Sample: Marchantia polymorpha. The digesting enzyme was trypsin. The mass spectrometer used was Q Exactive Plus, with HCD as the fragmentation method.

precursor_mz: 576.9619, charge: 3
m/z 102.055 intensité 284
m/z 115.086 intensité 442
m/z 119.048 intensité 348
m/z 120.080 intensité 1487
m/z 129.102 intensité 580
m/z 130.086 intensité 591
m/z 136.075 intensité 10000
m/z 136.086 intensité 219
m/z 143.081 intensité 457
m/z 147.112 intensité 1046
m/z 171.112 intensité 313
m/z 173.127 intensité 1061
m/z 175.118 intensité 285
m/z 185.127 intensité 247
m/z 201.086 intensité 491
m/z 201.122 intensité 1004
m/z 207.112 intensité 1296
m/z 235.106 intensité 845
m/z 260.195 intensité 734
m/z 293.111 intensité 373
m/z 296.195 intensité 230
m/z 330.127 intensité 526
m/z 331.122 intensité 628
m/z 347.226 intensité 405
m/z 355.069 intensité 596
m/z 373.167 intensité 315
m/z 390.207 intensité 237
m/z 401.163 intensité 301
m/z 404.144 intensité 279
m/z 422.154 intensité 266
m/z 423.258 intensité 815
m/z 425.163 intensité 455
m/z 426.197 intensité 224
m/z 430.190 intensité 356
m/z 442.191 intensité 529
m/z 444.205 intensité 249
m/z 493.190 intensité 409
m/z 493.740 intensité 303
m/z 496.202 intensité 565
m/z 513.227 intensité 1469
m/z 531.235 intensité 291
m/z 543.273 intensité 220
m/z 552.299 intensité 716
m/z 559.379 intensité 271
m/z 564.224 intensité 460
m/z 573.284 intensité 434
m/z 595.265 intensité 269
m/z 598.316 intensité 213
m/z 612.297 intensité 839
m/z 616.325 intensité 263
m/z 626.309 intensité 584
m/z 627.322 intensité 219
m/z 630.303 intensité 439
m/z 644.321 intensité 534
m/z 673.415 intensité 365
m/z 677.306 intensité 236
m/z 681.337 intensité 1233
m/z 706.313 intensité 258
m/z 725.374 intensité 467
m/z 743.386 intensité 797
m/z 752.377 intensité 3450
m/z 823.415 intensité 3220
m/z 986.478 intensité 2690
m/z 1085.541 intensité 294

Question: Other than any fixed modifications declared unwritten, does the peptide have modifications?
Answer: No, none to report.

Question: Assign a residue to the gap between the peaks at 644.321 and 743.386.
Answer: Peak-to-peak difference 99.065; matches valine (V), residue mass 99.068.

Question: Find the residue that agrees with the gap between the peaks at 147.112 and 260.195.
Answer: A difference of 113.083 is observed; it matches leucine or isoleucine (L/I), residue mass 113.084.

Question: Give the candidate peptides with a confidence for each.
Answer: ISIGSDAVYAAEEYLK
Confidence: 99%
Also possible: -

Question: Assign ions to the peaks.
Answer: imm(Y) = 136.075, y6 = 752.377, y7 = 823.415, y8 = 986.478, internal YA-CO = 207.112, y5 = 681.337, a2 = 173.127, y1 = 147.112, b2 = 201.122, internal YA = 235.106, y3 = 423.258, b8 = 743.386, y2 = 260.195, y4 = 552.299, internal GSDA = 331.122, y1-NH3 = 130.086, b7-H2O = 626.309, y1-H2O = 129.102, b7 = 644.321, internal AEE = 330.127, internal AE = 201.086, b8-H2O = 725.374, internal AA = 143.081, internal AA-CO = 115.086, b6 = 573.284, internal AEEY = 493.190, internal EY = 293.111, internal IGSD = 373.167, internal IG = 171.112, y8 2+ = 493.740, internal AAEE = 401.163, y9 = 1085.541, imm(E) = 102.055, internal EEY-H2O = 404.144, internal EEY = 422.154, a7 = 616.325, b3-H2O = 296.195, y9 2+ = 543.273